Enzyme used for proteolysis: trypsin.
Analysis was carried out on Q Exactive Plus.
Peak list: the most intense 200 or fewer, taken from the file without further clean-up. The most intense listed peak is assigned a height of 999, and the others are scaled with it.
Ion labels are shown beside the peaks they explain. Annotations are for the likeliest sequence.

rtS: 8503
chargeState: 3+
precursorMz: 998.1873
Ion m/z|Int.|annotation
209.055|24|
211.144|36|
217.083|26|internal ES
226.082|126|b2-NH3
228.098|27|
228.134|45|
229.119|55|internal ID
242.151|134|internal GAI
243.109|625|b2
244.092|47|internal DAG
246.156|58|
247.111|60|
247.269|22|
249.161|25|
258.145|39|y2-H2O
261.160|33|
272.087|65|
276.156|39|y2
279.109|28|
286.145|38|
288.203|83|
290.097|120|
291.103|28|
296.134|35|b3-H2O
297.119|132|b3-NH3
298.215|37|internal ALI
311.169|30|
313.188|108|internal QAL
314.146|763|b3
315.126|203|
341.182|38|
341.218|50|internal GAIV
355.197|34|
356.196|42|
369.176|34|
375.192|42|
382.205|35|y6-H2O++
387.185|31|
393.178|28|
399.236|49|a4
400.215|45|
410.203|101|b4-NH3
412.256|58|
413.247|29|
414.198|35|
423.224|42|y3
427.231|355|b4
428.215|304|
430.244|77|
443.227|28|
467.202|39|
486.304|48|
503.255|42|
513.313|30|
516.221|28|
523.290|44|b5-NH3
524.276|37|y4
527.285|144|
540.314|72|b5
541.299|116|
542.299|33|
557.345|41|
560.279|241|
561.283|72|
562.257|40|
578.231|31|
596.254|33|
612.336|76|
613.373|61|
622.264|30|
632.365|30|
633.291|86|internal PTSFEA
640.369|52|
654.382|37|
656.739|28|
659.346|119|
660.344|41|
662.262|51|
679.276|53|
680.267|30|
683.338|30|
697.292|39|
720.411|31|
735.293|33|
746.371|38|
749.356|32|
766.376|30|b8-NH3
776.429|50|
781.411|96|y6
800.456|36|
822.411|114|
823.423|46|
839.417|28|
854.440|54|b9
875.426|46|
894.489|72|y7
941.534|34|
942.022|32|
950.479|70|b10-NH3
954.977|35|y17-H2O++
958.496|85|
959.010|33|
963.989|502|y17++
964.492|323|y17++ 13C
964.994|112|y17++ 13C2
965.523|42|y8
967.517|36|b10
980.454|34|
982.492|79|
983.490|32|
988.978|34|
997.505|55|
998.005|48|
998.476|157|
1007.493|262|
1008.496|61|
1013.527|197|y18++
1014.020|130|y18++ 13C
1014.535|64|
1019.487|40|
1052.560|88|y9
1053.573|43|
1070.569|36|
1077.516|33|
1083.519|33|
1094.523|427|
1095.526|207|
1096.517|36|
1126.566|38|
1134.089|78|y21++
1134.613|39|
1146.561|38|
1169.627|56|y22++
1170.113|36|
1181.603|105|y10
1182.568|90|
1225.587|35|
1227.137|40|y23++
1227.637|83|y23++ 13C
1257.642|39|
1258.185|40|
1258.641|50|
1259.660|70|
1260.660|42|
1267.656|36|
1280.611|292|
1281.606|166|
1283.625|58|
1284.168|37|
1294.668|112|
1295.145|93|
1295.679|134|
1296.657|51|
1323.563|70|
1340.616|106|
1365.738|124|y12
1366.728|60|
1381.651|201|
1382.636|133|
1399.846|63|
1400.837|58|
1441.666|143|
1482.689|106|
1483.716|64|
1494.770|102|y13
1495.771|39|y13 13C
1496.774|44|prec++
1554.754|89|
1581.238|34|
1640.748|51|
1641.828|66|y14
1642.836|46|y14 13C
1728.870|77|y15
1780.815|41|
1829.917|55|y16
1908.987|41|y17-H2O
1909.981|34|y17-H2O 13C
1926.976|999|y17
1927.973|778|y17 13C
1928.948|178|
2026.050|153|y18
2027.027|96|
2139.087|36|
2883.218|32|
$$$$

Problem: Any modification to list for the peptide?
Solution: Negative.

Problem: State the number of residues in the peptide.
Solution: Residues: 28.

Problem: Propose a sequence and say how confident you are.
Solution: NQALIDAGAIVPTSFEALESAIKETFEK, 0.99

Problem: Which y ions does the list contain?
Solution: y2, y3, y4, y6, y7, y8, y9, y10, y12, y13, y14, y15, y16, y17, y18, y21, y22 and y23.